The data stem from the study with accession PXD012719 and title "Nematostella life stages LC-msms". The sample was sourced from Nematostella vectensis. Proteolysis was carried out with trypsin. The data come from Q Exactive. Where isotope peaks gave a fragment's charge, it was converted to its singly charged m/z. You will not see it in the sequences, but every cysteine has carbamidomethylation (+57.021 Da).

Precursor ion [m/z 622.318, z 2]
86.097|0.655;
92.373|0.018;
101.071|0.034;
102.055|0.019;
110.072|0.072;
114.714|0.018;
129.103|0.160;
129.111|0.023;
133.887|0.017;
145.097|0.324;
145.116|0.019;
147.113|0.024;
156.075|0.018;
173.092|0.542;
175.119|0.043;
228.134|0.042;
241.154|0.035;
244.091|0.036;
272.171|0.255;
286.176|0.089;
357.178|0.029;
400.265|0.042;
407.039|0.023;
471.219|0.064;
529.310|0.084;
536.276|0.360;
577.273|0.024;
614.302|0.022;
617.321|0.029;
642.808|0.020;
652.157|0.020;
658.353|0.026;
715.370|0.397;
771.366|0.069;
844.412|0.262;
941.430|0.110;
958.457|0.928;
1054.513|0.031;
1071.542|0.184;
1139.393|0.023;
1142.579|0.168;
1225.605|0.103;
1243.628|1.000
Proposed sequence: TAINEGEEKPR
ID confidence: very strong
Alternative assignments: n/a
Molecular formula: C51H86N16O20
Calculated monoisotopic mass: 1242.6204 Da
Matched intensity: 88%
Observed mass: 1242.621 Da
Residues whose order the peaks leave open: none
Ion assignments: imm L/I 86.097, imm E 102.055, a2 145.097, b2 173.092, y1 175.119, internal IN 228.134, internal NE 244.091, y2 272.171, b3 286.176, internal INE 357.178, y3 400.265, y8-NH3++ 471.219, y4 529.310, y9++ 536.276, y5 658.353, y6 715.370, y7 844.412, y8-NH3 941.430, y8 958.457, y9-NH3 1054.513, y9 1071.542, y10 1142.579, precursor 1243.628